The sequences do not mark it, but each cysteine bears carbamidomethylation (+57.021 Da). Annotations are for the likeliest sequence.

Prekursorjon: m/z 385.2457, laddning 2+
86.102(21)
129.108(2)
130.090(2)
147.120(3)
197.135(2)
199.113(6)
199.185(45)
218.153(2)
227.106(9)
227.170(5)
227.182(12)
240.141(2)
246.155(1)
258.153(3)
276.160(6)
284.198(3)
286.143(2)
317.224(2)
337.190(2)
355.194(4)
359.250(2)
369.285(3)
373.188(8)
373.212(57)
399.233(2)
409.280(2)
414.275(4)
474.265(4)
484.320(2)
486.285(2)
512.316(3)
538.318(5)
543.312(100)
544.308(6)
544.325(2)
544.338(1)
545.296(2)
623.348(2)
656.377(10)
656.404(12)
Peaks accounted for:
ion	m/z
a2+	199.185
int PE	227.106
y2+	276.160
b3+	284.198
y3-H2O+	355.194
y3+	373.212
y4+	486.285
y5+	543.312
y6+	656.404
Putative peptide: LIGIPEK, 90%
Modifications: none
Monoisotopic mass: 768.4745 Da
Error: +3.0 ppm
Matched intensity: 66%
Backbone bonds with an ion: 5 of 6
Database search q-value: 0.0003
Source protein: LINE-1 type transposase domain-containing protein 1 (L1TD1, Q5T7N2)
Position in protein: 704-710
Protein's organism: Homo sapiens
Order not shown by the fragments: E6-K7

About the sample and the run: The sample derives from Homo sapiens. The sample: strain: induced pluripotent stem cell line 606A1, passage 46; material: cell lysate. The digestion used trypsin. The mass spectrometer was TripleTOF 5600.